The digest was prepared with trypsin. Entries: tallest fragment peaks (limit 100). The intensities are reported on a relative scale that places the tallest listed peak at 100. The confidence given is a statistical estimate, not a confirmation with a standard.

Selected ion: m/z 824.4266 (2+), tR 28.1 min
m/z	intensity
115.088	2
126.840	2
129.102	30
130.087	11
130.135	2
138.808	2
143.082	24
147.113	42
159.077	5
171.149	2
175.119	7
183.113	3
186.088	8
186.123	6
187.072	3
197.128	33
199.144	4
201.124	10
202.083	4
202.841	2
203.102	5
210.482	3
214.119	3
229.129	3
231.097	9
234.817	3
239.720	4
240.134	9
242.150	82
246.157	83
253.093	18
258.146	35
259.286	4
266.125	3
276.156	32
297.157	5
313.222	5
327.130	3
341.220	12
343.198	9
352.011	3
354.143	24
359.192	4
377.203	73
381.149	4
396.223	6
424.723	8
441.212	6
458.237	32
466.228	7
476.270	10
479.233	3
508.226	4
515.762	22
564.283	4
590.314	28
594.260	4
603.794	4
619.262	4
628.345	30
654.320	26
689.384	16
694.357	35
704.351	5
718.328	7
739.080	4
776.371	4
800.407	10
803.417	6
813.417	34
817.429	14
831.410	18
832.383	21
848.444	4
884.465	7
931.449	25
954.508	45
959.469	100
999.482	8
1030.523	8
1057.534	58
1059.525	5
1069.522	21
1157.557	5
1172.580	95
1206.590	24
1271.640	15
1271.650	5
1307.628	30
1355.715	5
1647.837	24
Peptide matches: {"AAVVTHDHQVNVTEK": "confident"}
Modifications: none
Theoretical neutral mass: 1646.8376 Da
Backbone bonds with an ion: 13 of 14
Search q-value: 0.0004
Order not shown by the fragments: none
Explained peaks: a2 (115.088), y1-18 (129.102), y1-17 (130.087), b2 (143.082), y1 (147.113), int VV-28 (171.149), int VT-18 (183.113), int VN-28 (186.123), int VV (199.144), int VT (201.124), int TE-28 (203.102), int VN (214.119), int TE (231.097), b3 (242.150), int HD (253.093), y2-18 (258.146), int HQ (266.125), y2 (276.156), a4 (313.222), b4 (341.220), int THD (354.143), y3-18 (359.192), y3 (377.203), int DHQ (381.149), y4 (476.270), int HQVN (479.233), y5 (590.314), y10^2 (603.794), y11^2 (654.320), y6 (689.384), b7 (694.357), y7-17 (800.407), a8 (803.417), b8 (831.410), y8 (954.508), b9 (959.469), y9 (1069.522), b11 (1172.580), y10 (1206.590), b12 (1271.650), y11 (1307.628), p (1647.837)